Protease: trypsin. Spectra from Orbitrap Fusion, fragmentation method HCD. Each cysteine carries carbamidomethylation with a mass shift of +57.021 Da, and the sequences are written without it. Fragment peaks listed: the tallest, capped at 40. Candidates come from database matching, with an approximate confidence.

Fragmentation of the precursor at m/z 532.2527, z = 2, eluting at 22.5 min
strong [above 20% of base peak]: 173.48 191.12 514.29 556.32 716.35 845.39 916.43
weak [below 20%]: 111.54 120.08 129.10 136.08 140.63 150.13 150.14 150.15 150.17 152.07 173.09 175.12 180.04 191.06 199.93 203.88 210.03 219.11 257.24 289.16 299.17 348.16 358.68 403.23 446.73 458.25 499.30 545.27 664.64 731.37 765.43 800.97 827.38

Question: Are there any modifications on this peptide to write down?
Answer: The answer is no.

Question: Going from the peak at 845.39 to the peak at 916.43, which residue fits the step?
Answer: A residue mass of 71.04, that of alanine (A), matches the observed gap of 71.04.

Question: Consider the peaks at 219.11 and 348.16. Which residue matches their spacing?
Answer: The step is 129.05; glutamate (E) has residue mass 129.04 and matches it.

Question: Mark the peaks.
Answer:
y(7): 845.39
y(5): 556.32
y(6): 716.35
a(2): 191.12
y(8): 916.43
b(2): 219.11
y(4): 499.30
F immonium: 120.08
b(3): 348.16
y(7)-H2O: 827.38
y(2): 289.16
y(1): 175.12

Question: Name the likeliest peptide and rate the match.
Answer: FAECGPINR
Match confidence: 0.99